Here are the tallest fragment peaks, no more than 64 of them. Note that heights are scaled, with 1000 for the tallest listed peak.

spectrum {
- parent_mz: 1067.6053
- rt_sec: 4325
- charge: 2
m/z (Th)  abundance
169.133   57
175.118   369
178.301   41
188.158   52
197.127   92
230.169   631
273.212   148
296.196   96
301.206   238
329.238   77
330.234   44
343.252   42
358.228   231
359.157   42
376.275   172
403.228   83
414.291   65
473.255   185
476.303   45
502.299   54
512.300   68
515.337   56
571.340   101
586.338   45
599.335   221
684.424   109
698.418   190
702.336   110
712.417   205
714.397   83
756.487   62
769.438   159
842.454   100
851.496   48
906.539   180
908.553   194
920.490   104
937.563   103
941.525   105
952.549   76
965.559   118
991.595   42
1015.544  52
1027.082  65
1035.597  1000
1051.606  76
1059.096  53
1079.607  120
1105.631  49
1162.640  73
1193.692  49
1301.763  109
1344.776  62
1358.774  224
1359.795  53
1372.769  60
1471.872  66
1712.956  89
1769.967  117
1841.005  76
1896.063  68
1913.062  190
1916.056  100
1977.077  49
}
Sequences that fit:
#1 [TMT6plex]-QDLQQVLQTSSSTLK[TMT6plex] - 90%
PTMs: a TMT 6/10/11-plex tag on the N-terminus and a TMT 6/10/11-plex tag on K15; Chemical formula: C86[13C]8H162N22[15N]2O31; Matched intensity: 23%; Bonds covered: 9 of 14; Source protein: Glypican-5 (Gpc5, Q8CAL5); Taxon: Mus musculus; Order not fixed by the main ion series: L7-Q8, S10-L14
Interpreted peaks:
230.17 → tag ion
330.23 → a1
358.23 → b1
376.28 → y1
473.26 → b2
586.34 → b3
714.40 → b4
842.45 → b5
851.50 → y6
941.53 → b6
952.55 → y7
1059.10 → parent-NH3^2
1193.69 → y9

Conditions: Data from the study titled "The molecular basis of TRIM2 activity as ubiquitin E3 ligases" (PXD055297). Species in the dataset: Homo sapiens and Mus musculus. Sample details: method: TMT isobaric labelling, high pH reversed-phase fractionation, nanoLC-MS/MS DDA; fraction: fraction 3. The peptides come from proteins digested with trypsin. Fragmentation = HCD.